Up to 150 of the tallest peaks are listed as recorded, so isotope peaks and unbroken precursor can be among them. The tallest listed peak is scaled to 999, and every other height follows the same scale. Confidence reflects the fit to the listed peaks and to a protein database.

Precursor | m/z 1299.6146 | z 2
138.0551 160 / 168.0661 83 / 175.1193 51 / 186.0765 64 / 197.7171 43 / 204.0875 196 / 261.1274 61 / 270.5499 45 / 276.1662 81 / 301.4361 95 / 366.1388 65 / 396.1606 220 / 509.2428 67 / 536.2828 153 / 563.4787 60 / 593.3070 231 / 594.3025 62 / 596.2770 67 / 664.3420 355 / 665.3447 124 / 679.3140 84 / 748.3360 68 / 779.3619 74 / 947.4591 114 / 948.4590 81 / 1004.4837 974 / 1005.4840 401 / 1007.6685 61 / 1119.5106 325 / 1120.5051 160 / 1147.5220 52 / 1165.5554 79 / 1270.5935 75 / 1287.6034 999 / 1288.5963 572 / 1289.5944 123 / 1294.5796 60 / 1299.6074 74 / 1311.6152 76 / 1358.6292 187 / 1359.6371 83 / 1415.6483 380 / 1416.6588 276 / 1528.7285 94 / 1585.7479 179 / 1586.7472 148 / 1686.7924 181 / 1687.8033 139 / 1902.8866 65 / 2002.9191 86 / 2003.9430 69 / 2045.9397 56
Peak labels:
* 175.12 = y1
* 276.17 = y2
* 536.28 = y4
* 593.31 = y5
* 664.34 = y6
* 779.36 = y7
* 947.46 = y9
* 1004.48 = y10
* 1119.51 = y11
* 1287.60 = y13
* 1358.63 = y14
* 1415.65 = y15
* 1528.73 = y16
* 1585.75 = y17
* 1686.79 = y18
* 2002.92 = y21
* 396.16 = b3
* 509.24 = b4
* 596.28 = b5
* 1311.62 = b13
* 1270.59 = y13-NH3
* 679.31 = b6-H2O
* 1165.56 = b11-H2O
* 1294.58 = b13-NH3
* 2045.94 = b22-NH3
* 1299.61 = precursor++
* 261.13 = internal M(+15.99)L
* 665.34 = y6 13C
* 948.46 = y9 13C
* 1005.48 = y10 13C
* 1120.51 = y11 13C
* 1288.60 = y13 13C
* 1289.59 = y13 13C2
* 1359.64 = y14 13C
* 1416.66 = y15 13C
* 1586.75 = y17 13C
* 1687.80 = y18 13C
Proposed sequence: TFM(+15.99)LSTSQTGLGAPAN(+0.98)GPADAGPYTR - 99%
Modified residues: oxidation on M3 and deamidation on N16 | Chemical formula: C111H172N30O40S | Monoisotopic mass: 2597.2068 Da | Error: +3.0 ppm | Cleavages seen: 18 of 25 | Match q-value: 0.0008 | Protein's organism: Danio rerio | Observed mass: 2597.215 Da

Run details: Origin (species): Danio rerio. Experimental condition: material: gastrointestinal tract. enzyme=trypsin. Mass spectrometer Q Exactive HF, fragmentation HCD.